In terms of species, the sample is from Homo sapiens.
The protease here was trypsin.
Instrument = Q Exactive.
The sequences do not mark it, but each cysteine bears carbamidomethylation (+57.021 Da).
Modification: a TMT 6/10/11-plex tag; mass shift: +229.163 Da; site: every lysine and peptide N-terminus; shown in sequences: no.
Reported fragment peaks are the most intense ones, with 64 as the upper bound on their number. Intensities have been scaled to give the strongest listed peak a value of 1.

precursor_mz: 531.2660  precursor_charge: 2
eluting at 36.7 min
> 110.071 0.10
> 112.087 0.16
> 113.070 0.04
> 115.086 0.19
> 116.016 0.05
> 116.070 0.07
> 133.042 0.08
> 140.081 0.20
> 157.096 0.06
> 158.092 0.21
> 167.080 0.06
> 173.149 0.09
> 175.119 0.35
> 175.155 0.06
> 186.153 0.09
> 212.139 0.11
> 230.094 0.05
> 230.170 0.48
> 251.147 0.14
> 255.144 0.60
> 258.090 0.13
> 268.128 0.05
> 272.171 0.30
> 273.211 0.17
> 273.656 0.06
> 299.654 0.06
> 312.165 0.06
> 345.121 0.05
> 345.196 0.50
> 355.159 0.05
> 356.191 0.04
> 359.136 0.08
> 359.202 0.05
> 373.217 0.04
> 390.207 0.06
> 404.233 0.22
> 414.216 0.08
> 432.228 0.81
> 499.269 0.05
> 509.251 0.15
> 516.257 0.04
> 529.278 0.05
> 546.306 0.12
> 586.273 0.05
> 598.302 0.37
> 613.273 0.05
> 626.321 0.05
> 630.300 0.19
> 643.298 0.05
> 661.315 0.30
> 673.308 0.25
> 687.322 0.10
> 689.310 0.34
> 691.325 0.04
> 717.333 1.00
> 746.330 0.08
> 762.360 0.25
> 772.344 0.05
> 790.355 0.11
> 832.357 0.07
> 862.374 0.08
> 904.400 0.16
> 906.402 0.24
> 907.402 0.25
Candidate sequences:
* DSPCTPR	0.99
Explained intensity: 62%
Backbone bonds with an ion: 6 of 6
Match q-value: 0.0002
Source protein: Regulatory-associated protein of mTOR (RPTOR, Q8N122)
Location: 710-716
Protein's organism: Homo sapiens
Stretches of unproven order: none
Assigned peaks: imm(R-NH3) at 112.087 | imm(C(cam)) at 133.042 | y1-NH3 at 158.092 | y1 at 175.119 | int. PC-CO at 230.094 | tag ion at 230.170 | y2-NH3 at 255.144 | int. PC at 258.090 | y2 at 272.171 | int. SPC at 345.121 | b1 at 345.196 | y3-NH3 at 356.191 | int. PCT at 359.136 | y3 at 373.217 | a2 at 404.233 | b2-H2O at 414.216 | b2 at 432.228 | b3 at 529.278 | y5-NH3 at 613.273 | y5 at 630.300 | a4 at 661.315 | b4 at 689.310 | y6 at 717.333 | a5 at 762.360 | b5-H2O at 772.344 | b5 at 790.355